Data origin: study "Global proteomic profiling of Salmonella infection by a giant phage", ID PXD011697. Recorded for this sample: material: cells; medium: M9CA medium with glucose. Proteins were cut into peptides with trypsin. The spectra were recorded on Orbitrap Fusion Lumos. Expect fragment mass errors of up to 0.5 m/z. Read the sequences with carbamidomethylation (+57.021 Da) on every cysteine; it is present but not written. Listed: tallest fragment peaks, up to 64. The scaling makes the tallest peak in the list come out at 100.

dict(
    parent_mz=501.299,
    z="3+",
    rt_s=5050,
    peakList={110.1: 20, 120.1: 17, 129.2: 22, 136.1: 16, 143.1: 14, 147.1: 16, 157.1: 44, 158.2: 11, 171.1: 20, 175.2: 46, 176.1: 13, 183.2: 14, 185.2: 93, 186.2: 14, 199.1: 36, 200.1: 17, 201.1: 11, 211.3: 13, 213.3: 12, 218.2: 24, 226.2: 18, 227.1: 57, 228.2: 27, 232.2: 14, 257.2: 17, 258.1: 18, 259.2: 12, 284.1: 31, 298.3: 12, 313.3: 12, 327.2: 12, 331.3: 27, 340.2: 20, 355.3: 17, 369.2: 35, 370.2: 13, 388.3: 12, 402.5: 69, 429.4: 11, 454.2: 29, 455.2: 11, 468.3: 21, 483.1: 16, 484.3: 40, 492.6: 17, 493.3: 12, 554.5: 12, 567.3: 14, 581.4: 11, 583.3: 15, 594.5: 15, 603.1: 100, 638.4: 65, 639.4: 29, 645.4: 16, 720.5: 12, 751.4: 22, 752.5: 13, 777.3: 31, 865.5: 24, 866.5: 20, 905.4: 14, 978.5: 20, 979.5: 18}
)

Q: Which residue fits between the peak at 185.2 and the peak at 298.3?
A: The observed gap, 113.1, agrees with the residue mass of leucine or isoleucine (L/I), 113.1.

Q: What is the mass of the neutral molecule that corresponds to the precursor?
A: The neutral mass is 1500.875 Da, from (m/z − 1.00728) × 3.

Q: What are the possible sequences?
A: LALPELNIGLVHGR
ID confidence: confident

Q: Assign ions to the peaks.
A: y(1) at 175.2, y(2) at 232.2, y(3) at 369.2, y(4) at 468.3, y(5) at 581.4, y(6) at 638.4, y(8) at 865.5, y(9) at 978.5, y(10)++ at 554.5, y(11)++ at 603.1, y(11)+++ at 402.5, b(2) at 185.2, b(3) at 298.3, b(11)++ at 567.3, a(2) or y(1)-H2O at 157.1, y(7) or b(7) at 751.4, immonium H at 110.1, y(6) isotope at 639.4

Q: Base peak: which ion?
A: m/z 603.1 is y(11)++: the last 11 residues (PELNIGLVHGR), charge 2+.

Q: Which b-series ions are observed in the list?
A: b2, b3 and b11.